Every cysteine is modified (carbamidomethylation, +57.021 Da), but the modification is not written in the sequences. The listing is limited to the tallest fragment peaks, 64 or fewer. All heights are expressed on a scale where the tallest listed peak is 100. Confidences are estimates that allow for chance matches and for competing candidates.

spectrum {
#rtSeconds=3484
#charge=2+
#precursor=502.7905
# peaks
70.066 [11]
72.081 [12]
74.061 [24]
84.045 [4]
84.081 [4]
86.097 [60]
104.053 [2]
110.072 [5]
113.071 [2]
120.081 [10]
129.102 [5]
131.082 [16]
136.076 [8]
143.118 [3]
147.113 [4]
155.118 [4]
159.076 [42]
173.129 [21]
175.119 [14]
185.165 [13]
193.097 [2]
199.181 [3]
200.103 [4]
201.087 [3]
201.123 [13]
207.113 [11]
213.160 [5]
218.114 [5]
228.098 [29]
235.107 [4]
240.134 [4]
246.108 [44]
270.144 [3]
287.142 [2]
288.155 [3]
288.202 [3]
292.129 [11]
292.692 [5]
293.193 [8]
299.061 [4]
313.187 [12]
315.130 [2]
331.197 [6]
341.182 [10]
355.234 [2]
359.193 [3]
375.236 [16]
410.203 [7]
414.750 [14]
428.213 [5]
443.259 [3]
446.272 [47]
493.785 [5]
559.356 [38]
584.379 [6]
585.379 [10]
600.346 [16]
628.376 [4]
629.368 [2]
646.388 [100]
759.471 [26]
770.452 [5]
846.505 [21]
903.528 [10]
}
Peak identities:
| m/z | ion |
|---|---|
| 175.119 | y1 +R |
| 288.202 | y2 +L |
| 375.236 | y3 +S |
| 446.272 | y4 +A |
| 559.356 | y5 +I |
| 646.388 | y6 +S |
| 759.471 | y7 +L |
| 846.505 | y8 +S |
| 903.528 | y9 +G |
| 159.076 | b2 +TG |
| 246.108 | b3 +S |
| 359.193 | b4 +L |
| 628.376 | y6-H2O |
| 629.368 | y6-NH3 |
| 414.750 | y8-H2O++ |
| 443.259 | y9-H2O++ |
| 228.098 | b3-H2O |
| 341.182 | b4-H2O |
| 428.213 | b5-H2O |
| 74.061 | a1 |
| 131.082 | a2 |
| 218.114 | a3 |
| 331.197 | a4 |
| 493.785 | prec-H2O++ |
| 173.129 | internal-SL-CO |
| 201.123 | internal-SL |
| 270.144 | internal-SLS-H2O |
| 288.155 | internal-SLS |
| 86.097 | imm L/I |
Best candidate: TGSLSIASLR, 99%
Modifications: none | Formula: C42H77N13O15 | Error: +0.2 ppm | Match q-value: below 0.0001

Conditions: The sample comes from Methylocystis hydrogenophila. Conditions of this sample: strain: SC2; material: cells. The protease here was trypsin. MS used: Q Exactive.